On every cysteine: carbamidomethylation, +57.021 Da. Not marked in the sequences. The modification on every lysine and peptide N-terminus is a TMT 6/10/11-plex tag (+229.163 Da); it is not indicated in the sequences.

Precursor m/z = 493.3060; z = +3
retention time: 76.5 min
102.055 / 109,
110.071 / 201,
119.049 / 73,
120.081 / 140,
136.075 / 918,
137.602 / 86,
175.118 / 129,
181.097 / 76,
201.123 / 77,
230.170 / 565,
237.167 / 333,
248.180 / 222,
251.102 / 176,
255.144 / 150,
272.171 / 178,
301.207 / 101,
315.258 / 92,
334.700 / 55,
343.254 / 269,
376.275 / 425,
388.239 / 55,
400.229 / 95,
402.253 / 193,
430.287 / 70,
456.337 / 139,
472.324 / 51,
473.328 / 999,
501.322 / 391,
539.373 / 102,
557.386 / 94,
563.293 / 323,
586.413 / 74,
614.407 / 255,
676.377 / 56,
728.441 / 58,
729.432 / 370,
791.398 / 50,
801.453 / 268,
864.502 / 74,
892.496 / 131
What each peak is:
136.075,Imm-Y
201.123,int(TV)
230.170,tag ion
237.167,y2++
301.207,b1
376.275,y1
402.253,b2
473.328,y2
501.322,b3
586.413,y3
614.407,b4
729.432,b5
864.502,y5
892.496,b6
Matches: {"ATVLN[Deamidated]YLPK": "confident, 99%"}
Mods: deamidation on N5
Molecular formula: C64[13C]8H118N12[15N]2O18
Share of listed intensity explained: 60%
Bond coverage: 8 of 8
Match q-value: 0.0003
Species: Bos taurus
Residues whose order the peaks leave open: none

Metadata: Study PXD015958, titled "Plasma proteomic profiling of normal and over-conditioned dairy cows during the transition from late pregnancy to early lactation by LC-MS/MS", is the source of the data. The biological material was derived from Bos taurus. Plasma proteins reduced (DTT), alkylated (IAA), acetone-precipitated, trypsin-digested, TMT 10plex labelled with a pooled internal standard (126); nano-LC C18 120 min gradient, Q Exactive Plus, positive mode, DDA Top8, HCD. Recorded for this sample: strain: Holstein; material: blood plasma. Proteins were cut into peptides with trypsin. Mass spectrometer used: Q Exactive Plus.